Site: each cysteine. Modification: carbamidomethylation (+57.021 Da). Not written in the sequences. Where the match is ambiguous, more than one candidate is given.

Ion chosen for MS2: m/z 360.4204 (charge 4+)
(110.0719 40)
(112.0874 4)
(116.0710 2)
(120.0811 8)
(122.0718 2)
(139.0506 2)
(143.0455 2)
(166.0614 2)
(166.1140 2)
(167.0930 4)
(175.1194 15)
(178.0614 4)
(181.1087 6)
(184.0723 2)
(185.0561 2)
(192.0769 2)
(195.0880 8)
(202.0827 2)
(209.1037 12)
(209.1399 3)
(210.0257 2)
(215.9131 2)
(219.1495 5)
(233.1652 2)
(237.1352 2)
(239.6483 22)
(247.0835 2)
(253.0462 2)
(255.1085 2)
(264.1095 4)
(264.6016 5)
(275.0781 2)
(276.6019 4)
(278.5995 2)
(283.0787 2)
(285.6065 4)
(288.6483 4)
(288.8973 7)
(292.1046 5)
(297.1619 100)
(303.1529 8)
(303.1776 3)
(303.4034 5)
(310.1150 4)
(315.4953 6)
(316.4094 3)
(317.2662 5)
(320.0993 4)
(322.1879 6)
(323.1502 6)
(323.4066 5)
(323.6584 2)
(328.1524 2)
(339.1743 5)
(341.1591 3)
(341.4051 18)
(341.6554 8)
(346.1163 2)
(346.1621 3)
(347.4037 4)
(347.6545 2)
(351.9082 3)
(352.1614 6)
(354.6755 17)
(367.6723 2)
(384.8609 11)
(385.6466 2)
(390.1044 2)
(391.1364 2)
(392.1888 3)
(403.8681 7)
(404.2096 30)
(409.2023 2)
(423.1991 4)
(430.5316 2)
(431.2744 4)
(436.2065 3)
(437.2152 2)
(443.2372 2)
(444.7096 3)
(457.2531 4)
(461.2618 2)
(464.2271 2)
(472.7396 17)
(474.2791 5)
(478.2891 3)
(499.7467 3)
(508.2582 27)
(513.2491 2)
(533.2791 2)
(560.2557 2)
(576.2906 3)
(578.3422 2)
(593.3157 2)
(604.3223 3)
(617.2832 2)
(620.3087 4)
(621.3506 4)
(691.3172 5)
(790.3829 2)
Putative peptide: NDGHAHVDDRFR
Match confidence: 99%
Modified residues: none | Error: +1.9 ppm | Share of listed intensity explained: 68% | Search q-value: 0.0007 | Source protein: Outer membrane protein beta-barrel domain-containing protein (NITINOP_1187, A0A0S4KX02) | Residues: 195-206 | Measured neutral mass: 1437.652 Da | Order not shown by the fragments: N1-D2
Assigned peaks:
- imm(H), 110.0719
- imm(R-17), 112.0874
- imm(F), 120.0811
- int(GH-28), 167.0930
- y1, 175.1194
- int(HA-28), 181.1087
- int(GH), 195.0880
- a2, 202.0827
- int(HA), 209.1037
- int(HV-28), 209.1399
- int(HV), 237.1352
- y3(2+), 239.6483
- y4-17(2+), 288.6483
- y9(4+), 288.8973
- y4(2+), 297.1619
- y10(4+), 303.1529
- y10(4+) 13C, 303.4034
- int(DGH), 310.1150
- y7(3+), 315.4953
- y2, 322.1879
- y8(3+), 339.1743
- y5-17(2+), 346.1621
- int(HVD), 352.1614
- y5(2+), 354.6755
- y9(3+), 384.8609
- y10(3+), 403.8681
- y6(2+), 404.2096
- int(AHVD), 423.1991
- y3-17, 461.2618
- y7-17(2+), 464.2271
- y7(2+), 472.7396
- y3, 478.2891
- y8-17(2+), 499.7467
- y8(2+), 508.2582
- y4-17, 576.2906
- y4, 593.3157
- y5-17, 691.3172
- y6-17, 790.3829

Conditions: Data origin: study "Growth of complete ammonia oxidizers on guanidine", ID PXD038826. Taxon: Candidatus Nitrospira inopinata. Protease: trypsin. Recorded with HCD fragmentation (instrument: Q Exactive HF).